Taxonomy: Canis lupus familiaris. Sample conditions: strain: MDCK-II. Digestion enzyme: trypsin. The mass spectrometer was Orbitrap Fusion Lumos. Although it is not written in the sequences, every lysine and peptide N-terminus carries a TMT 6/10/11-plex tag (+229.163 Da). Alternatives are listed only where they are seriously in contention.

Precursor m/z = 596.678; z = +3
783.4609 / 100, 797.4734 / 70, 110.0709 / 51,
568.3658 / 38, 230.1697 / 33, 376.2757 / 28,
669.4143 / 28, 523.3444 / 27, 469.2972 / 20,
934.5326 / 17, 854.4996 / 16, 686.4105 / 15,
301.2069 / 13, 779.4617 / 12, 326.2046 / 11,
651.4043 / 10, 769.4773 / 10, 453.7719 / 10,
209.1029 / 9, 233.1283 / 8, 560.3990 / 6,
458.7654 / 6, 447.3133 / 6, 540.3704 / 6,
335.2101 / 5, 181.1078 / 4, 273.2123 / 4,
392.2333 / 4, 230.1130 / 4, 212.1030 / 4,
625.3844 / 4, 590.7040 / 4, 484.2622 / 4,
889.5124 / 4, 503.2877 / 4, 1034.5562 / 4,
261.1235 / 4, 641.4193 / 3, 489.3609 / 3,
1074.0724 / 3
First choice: APAVTQHAPYFK (99%)
Molecular formula: C79[13C]8H132N18[15N]2O20
Monoisotopic mass: 1787.0136 Da
Share of listed intensity explained: 90%
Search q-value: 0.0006
Ions assigned: 110.0709 (immonium H); 181.1078 (internal-HA-CO); 209.1029 (internal-HA); 212.1030 (internal-TQ-H2O); 230.1130 (internal-TQ); 230.1697 (tag ion); 233.1283 (internal-PY-CO); 261.1235 (internal-PY); 273.2123 (a1); 301.2069 (b1); 376.2757 (y1); 392.2333 (y4 2+); 458.7654 (b7-H2O 2+); 469.2972 (b3); 503.2877 (b8 2+); 523.3444 (y2); 540.3704 (a4); 568.3658 (b4); 641.4193 (a5); 651.4043 (b5-H2O); 669.4143 (b5); 686.4105 (y3); 769.4773 (a6); 779.4617 (b6-H2O); 783.4609 (y4); 797.4734 (b6); 854.4996 (y5); 934.5326 (b7)